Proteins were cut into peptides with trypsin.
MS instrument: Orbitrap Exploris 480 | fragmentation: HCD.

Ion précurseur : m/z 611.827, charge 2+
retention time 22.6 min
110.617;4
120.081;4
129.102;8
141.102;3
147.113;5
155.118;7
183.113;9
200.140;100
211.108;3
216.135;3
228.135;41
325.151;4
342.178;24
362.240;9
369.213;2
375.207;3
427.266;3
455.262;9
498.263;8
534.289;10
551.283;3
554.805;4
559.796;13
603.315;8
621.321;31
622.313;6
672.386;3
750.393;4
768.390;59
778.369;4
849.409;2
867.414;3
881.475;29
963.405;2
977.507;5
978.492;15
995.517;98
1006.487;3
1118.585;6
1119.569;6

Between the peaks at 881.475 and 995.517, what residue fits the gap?
With a residue mass of 114.043, asparagine (N) matches the gap of 114.042.

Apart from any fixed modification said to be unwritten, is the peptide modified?
No.

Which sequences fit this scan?
NINLFSGDSKK
Conf.: 99%

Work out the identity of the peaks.
200.14  a2
995.52  y9
768.39  y7
228.14  b2
621.32  y6
881.48  y8
342.18  b3
978.49  y9-NH3
534.29  y5
362.24  y3
455.26  b4
498.26  y9(2+)
129.10  y1-H2O
603.32  precursor-NH3(2+)
147.11  y1
977.51  y9-H2O
120.08  imm F
325.15  b3-NH3
554.81  y10(2+)
216.14  SK internal
211.11  b2-NH3
427.27  a4

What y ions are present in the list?
y1, y3, y5, y6, y7, y8, y9 and y10.

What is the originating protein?
Peptide chain release factor 3 (prfC, F0RA27, Cellulophaga lytica), residues 186 to 196.

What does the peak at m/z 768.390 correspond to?
That peak, m/z 768.390, is y7: the last 7 residues (FSGDSKK), charge 1+.